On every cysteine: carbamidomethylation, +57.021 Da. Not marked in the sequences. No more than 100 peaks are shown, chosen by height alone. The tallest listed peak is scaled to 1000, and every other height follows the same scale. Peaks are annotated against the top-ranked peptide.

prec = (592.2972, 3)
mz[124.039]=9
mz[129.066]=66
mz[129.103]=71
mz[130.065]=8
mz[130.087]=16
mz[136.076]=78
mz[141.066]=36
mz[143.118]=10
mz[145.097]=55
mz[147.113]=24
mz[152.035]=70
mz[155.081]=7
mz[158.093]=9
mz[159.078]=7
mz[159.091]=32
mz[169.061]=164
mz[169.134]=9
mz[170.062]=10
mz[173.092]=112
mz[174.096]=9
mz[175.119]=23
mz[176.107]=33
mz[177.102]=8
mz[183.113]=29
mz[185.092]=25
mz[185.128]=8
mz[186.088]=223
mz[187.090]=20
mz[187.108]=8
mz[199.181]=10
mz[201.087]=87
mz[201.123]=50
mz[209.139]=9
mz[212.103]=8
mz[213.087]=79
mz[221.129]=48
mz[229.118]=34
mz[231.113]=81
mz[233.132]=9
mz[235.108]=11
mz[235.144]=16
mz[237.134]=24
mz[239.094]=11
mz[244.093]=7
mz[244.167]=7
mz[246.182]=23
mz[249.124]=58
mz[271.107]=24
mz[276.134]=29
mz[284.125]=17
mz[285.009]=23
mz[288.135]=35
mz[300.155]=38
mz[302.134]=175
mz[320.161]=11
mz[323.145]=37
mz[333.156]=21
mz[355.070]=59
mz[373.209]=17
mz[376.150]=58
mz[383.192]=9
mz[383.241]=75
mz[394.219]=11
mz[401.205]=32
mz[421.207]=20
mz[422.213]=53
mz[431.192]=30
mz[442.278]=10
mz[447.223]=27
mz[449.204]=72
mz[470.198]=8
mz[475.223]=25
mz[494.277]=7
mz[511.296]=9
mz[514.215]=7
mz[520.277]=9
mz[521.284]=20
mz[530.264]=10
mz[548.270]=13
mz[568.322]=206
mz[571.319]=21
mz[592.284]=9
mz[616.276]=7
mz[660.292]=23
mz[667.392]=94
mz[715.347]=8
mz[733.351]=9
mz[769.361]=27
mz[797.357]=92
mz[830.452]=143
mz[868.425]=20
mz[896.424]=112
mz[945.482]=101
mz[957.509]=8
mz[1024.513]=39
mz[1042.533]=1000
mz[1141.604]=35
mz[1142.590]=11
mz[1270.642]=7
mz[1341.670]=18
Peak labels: 147.113: y1 | 246.182: y2 | 383.241: y3 | 511.296: y4 | 568.322: y5 | 667.392: y6 | 830.452: y7 | 945.482: y8 | 1042.533: y9 | 1141.604: y10 | 1270.642: y11 | 1341.670: y12 | 186.088: b2 | 333.156: b3 | 733.351: b7 | 129.103: y1-H2O | 130.087: y1-NH3 | 494.277: y4-NH3 | 169.061: b2-NH3 | 616.276: b6-H2O | 715.347: b7-H2O | 158.093: a2 | 145.097: int TA-CO | 155.081: int TA-H2O | 173.092: int TA | 185.092: int PD-CO | 201.087: int AE | 201.123: int EV-CO | 209.139: int HV-CO | 213.087: int PD | 221.129: int FT-CO | 229.118: int EV | 231.113: int FT-H2O | 237.134: int HV | 249.124: int FT | 276.134: int QF | 284.125: int TAE-H2O | 300.155: int AEV | 302.134: int TAE | 320.161: int FTA | 323.145: int GQH | 376.150: int PDY | 401.205: int TAEV | 422.213: int VGQH | 449.204: int FTAE | 475.223: int VPDY | 136.076: immonium Y | 170.062: b2-NH3 isotope | 174.096: int TA isotope | 187.090: b2 isotope
Best candidate: GQFTAEVPDYVGQHVK (confident)
Modified residues: none
Molecular formula: C80H119N21O25
Calculated mass: 1773.8686 Da
Share of listed intensity explained: 76%
Backbone bonds with an ion: 14 of 15

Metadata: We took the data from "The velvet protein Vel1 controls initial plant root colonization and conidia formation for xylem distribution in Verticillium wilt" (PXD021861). The specimen is from Verticillium dahliae JR2. Experimental condition: strain: JR2; material: mycelium; medium: potato dextrose medium; time: 72 h growth; extract: GFP-Trap affinity pull-down. The enzyme used for digestion was trypsin. The instrument in this experiment was Q Exactive HF. Fragments with a clear isotope pattern were recalculated as singly charged ions.